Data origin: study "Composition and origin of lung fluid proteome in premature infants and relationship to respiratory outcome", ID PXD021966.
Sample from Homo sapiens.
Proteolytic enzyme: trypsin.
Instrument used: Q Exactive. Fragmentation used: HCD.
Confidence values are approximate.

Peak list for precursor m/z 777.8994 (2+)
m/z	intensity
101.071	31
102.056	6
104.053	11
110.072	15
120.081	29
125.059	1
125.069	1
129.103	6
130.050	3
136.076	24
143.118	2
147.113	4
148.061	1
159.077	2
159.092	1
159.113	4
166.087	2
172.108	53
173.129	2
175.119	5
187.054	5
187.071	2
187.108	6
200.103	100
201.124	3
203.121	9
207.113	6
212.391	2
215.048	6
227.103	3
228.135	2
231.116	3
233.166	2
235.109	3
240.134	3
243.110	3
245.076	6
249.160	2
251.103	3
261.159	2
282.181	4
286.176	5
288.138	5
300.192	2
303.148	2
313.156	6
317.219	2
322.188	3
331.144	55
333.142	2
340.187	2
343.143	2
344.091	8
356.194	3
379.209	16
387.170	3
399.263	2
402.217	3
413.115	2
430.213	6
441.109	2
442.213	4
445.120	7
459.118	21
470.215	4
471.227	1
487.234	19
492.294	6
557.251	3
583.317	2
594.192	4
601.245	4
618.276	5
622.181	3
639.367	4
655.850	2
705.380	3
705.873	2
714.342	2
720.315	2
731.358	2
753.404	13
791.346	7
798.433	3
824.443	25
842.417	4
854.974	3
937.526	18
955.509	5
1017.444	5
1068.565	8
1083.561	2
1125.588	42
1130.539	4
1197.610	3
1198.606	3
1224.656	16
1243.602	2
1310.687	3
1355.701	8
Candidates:
1. [Carbamidomethyl]-AAMVGMLANFLGFR: 0.70
Labelled peaks:
175.12  y(1) +R
322.19  y(2) +F
379.21  y(3) +G
492.29  y(4) +L
639.37  y(5) +F
753.40  y(6) +N
824.44  y(7) +A
937.53  y(8) +L
1068.57  y(9) +M
1125.59  y(10) +G
1224.66  y(11) +V
1355.70  y(12) +M
200.10  b(2) +[Carbamidomethyl]-AA
331.14  b(3) +M
430.21  b(4) +V
487.23  b(5) +G
618.28  b(6) +M
731.36  b(7) +L
101.07  a(1)
172.11  a(2)
303.15  a(3)
402.22  a(4)
203.12  int. MV-CO
231.12  int. MV
233.17  int. FL-CO
261.16  int. FL
288.14  int. MVG
104.05  imm(M)
120.08  imm(F)